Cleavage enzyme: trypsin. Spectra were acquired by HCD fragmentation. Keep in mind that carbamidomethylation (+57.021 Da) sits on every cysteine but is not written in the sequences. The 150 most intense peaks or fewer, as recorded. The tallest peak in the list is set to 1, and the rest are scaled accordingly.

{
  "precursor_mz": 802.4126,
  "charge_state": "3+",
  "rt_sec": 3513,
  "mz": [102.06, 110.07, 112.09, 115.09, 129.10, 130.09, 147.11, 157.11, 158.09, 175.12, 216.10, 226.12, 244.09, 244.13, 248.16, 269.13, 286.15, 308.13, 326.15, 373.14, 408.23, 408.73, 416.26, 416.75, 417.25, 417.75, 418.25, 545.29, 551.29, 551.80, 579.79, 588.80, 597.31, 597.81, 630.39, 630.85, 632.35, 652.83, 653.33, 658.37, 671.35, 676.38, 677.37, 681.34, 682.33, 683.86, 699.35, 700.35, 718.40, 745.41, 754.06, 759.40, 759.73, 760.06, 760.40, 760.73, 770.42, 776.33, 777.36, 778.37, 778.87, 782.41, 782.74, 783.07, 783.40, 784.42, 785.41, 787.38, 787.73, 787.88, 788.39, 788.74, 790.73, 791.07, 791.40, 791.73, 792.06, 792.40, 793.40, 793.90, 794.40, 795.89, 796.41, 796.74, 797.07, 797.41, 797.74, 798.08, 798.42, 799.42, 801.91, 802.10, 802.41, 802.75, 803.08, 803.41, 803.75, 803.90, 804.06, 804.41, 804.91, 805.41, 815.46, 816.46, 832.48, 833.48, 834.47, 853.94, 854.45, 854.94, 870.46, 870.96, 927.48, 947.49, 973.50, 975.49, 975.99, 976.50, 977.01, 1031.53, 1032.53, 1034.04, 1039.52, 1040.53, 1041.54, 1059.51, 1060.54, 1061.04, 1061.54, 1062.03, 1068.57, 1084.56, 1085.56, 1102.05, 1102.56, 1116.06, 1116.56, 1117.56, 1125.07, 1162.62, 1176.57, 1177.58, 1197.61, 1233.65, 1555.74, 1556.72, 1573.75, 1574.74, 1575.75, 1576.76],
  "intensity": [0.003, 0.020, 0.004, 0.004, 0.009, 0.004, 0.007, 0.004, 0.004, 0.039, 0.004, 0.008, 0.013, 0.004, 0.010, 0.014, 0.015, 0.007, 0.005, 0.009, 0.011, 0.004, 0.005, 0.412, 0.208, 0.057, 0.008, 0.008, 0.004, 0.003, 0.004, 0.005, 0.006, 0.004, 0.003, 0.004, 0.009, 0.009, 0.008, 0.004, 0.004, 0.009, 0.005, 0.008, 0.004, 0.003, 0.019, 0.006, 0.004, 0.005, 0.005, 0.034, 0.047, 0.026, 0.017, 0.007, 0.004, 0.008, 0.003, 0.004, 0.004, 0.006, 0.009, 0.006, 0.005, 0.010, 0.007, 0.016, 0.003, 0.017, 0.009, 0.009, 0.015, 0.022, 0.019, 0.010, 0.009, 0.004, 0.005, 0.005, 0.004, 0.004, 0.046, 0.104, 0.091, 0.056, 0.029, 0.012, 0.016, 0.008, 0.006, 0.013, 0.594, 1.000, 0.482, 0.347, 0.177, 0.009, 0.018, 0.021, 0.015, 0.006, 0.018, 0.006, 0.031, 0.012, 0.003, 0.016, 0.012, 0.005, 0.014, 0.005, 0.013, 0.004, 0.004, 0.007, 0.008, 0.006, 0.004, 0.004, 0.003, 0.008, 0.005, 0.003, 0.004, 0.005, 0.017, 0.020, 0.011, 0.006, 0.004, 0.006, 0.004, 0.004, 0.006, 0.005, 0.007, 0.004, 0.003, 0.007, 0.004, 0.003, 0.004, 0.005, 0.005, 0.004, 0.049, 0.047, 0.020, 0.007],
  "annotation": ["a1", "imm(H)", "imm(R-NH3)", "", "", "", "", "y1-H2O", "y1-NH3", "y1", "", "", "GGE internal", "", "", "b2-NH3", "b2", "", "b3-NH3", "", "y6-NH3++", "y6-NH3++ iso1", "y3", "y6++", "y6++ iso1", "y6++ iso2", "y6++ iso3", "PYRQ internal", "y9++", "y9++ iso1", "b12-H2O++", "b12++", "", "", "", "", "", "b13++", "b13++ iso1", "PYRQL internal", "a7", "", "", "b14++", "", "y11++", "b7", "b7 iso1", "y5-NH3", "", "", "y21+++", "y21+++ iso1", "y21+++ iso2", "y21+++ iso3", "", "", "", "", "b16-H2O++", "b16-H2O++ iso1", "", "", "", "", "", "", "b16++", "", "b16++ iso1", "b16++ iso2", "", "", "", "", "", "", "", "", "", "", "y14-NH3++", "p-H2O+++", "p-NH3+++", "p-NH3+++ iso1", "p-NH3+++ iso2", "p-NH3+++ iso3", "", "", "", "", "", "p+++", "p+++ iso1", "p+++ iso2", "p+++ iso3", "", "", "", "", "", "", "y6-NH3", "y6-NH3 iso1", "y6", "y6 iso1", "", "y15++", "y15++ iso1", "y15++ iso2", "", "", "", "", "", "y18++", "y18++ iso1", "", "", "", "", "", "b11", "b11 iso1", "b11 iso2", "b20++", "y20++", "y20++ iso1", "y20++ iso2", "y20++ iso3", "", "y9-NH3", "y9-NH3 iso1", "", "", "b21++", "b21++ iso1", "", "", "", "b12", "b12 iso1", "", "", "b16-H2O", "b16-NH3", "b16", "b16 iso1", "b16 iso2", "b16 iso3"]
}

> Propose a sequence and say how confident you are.
ERGLGGEVPGSHQGPDPYRQLR
ID confidence: 0.99